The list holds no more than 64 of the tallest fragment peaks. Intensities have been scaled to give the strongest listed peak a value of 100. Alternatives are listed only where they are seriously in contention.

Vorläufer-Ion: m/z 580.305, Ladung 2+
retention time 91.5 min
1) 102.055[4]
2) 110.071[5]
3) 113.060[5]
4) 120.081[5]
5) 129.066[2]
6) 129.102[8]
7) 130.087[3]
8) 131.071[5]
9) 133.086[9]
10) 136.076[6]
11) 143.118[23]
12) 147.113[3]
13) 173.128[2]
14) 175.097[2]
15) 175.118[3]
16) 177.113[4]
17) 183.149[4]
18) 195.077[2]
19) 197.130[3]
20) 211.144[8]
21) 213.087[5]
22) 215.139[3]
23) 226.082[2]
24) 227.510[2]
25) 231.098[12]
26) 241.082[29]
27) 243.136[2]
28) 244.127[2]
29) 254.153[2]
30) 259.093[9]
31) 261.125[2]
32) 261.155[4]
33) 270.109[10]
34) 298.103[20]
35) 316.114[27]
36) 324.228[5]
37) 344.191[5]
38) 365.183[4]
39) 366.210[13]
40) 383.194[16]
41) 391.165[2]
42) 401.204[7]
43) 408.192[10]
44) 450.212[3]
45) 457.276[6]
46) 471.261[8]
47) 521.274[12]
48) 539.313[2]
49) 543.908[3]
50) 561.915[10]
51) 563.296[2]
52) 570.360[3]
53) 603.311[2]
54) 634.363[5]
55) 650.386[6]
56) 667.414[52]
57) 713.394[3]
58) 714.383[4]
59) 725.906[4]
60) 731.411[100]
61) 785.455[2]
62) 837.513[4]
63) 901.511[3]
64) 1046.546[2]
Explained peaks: 102.055 (a1), 129.102 (y1-H2O), 130.087 (y1-NH3), 147.113 (y1), 183.149 (int(IP-CO)), 211.144 (int(IP)), 231.098 (a2), 241.082 (b2-H2O), 244.127 (y2-NH3), 259.093 (b2), 261.125 (int(LM[+15.9949])), 261.155 (y2), 298.103 (b3-H2O), 316.114 (b3), 324.228 (int(IPL)), 344.191 (y3-CH4SO), 366.210 (y6++), 391.165 (y3-NH3), 408.192 (y3), 457.276 (y4-CH4SO), 471.261 (int(PLLM[+15.9949])), 521.274 (y4), 570.360 (y5-CH4SO), 634.363 (y5), 667.414 (y6-CH4SO), 714.383 (y6-NH3), 731.411 (y6), 901.511 (y8)
Sequence: EEGIPLLM[+15.9949]NK, near certain
PTMs: oxidation on M8
Matched intensity: 68%
Backbone bonds with an ion: 8 of 9
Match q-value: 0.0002
Protein match: Probable 2-methylcitrate dehydratase (PDH1, Q12428)
Position in protein: 464-473
Species: Saccharomyces cerevisiae
Measured neutral mass: 1158.595 Da

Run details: The material is from Saccharomyces cerevisiae. The sample: material: mitochondria. The protein sample was treated with trypsin for digestion. Analysis was carried out on Orbitrap Exploris 480.